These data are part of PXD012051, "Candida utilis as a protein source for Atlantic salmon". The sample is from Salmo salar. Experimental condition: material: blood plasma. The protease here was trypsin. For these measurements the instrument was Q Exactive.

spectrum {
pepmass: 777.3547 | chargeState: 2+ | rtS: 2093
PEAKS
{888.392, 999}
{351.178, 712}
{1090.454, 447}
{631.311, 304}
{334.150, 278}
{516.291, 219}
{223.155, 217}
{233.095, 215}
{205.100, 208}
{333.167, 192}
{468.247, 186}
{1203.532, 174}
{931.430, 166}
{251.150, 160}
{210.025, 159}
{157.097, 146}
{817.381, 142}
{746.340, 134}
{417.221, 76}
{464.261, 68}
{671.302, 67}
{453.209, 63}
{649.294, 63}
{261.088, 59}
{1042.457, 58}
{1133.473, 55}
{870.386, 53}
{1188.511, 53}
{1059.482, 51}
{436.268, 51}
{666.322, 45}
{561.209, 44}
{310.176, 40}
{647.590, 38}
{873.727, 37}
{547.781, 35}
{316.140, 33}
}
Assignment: VNHISDPC[Carbamidomethyl]YGTYK (almost certain, 99%)
Mods: carbamidomethylation on C8
Formula: C68H100N18O22S
Calculated mass: 1552.6980 Da
Share of listed intensity explained: 69%
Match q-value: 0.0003
Protein: L-rhamnose-binding lectin CSL1 isoform X1 (LOC106608489, A0A1S3SC33)
Residues: 204-216
Neutral mass: 1552.695 Da
Order not fixed by the main ion series: V1-H3, S5-D6, P7-C8, G10-T11, Y12-K13
Annotated peaks: 223.155 -> internal HI-CO; 251.150 -> internal HI; 310.176 -> y2; 333.167 -> b3-H2O; 334.150 -> b3-NH3; 351.178 -> b3; 436.268 -> a4; 453.209 -> internal HISD; 464.261 -> b4; 468.247 -> y4; 631.311 -> y5; 649.294 -> b6-NH3; 666.322 -> b6; 746.340 -> b7-NH3; 870.386 -> y7-H2O; 888.392 -> y7; 1090.454 -> y9; 1203.532 -> y10
Likely interfering peptide: TMMEQNADDVQNR [z=2] - 233.095 -> b2; 417.221 -> y3; 516.291 -> y4; 817.381 -> y7; 931.430 -> y8; 1059.482 -> y9